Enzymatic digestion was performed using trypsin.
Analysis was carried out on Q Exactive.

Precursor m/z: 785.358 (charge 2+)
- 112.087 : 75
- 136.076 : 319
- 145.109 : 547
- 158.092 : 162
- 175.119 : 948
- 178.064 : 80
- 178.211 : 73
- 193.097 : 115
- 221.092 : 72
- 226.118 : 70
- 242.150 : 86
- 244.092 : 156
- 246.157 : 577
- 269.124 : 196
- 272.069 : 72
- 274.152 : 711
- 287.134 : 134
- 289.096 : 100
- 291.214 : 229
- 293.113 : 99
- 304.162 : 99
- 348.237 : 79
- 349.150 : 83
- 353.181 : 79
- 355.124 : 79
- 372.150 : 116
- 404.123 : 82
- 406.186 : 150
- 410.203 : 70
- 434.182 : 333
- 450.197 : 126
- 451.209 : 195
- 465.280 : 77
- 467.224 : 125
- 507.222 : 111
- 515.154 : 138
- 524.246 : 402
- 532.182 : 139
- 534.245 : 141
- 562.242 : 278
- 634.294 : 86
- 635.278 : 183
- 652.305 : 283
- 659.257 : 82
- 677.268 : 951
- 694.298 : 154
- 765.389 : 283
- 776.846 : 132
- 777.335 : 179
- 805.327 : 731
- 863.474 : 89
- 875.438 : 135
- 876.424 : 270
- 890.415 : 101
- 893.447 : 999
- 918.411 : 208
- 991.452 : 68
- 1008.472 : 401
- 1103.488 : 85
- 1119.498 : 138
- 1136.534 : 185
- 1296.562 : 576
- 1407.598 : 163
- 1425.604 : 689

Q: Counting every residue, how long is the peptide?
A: Length: 11 residues.

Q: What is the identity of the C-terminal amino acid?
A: R, arginine.

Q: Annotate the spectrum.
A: [(175.119, "y1 +R"), (304.162, "y2 +E"), (467.224, "y3 +Y"), (524.246, "y4 +G"), (652.305, "y5 +Q"), (765.389, "y6 +L"), (893.447, "y7 +Q"), (1008.472, "y8 +D"), (1136.534, "y9 +Q"), (1296.562, "y10 +C(cam)"), (274.152, "b1 +(itraq4)-E"), (434.182, "b2 +C(cam)"), (562.242, "b3 +Q"), (677.268, "b4 +D"), (805.327, "b5 +Q"), (918.411, "b6 +L"), (1103.488, "b8 +QG"), (158.092, "y1-NH3"), (287.134, "y2-NH3"), (450.197, "y3-NH3"), (507.222, "y4-NH3"), (634.294, "y5-H2O"), (635.278, "y5-NH3"), (875.438, "y7-H2O"), (876.424, "y7-NH3"), (991.452, "y8-NH3"), (1119.498, "y9-NH3"), (659.257, "b4-H2O"), (246.157, "a1"), (406.186, "a2"), (534.245, "a3"), (777.335, "a5"), (890.415, "a6"), (776.846, "parent-NH3²⁺"), (193.097, "int. GY-CO"), (221.092, "int. GY"), (242.150, "int. QL"), (244.092, "int. QD"), (289.096, "int. C(cam)Q"), (293.113, "int. YE"), (349.150, "int. QGY"), (372.150, "int. QDQ"), (404.123, "int. C(cam)QD"), (532.182, "int. C(cam)QDQ"), (112.087, "immonium R-NH3"), (136.076, "immonium Y"), (145.109, "intact tag")]

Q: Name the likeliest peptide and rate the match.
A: (itraq4)-EC(cam)QDQLQGYER (prob. 99%)

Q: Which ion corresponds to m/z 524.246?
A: The signal at m/z 524.246 corresponds to y4, namely the last 4 residues (GYER), charge 1+.

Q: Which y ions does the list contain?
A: y1, y2, y3, y4, y5, y6, y7, y8, y9 and y10.

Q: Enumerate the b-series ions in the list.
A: b1, b2, b3, b4, b5, b6 and b8.

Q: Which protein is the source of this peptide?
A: Outer dense fiber protein 2 (Odf2, A3KGV1), residues 612 to 622.